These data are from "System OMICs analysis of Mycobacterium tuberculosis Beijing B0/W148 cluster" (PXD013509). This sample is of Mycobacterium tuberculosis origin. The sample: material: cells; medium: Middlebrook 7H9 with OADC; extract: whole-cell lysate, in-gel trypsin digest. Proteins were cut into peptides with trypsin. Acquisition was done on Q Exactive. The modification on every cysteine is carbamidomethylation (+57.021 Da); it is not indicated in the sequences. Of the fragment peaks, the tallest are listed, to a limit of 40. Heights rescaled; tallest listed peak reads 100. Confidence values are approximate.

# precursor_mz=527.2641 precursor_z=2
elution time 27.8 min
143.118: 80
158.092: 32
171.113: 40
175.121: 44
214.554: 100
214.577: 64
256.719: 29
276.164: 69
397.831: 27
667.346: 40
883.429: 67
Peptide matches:
1. AVSEYIDTR (confidence 99%)
PTMs: none; Formula: C45H72N12O17; Calculated mass: 1052.5138 Da; Error: -0.2 ppm; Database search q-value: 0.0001; Protein's organism: Mycobacterium tuberculosis; Measured neutral mass: 1052.514 Da; Residues whose order the peaks leave open: A1-V2, S3-E4, Y5-D7
Matched peaks:
143.118  a2+
158.092  y1-NH3+
171.113  b2+
175.121  y1+
276.164  y2+
667.346  y5+
883.429  y7+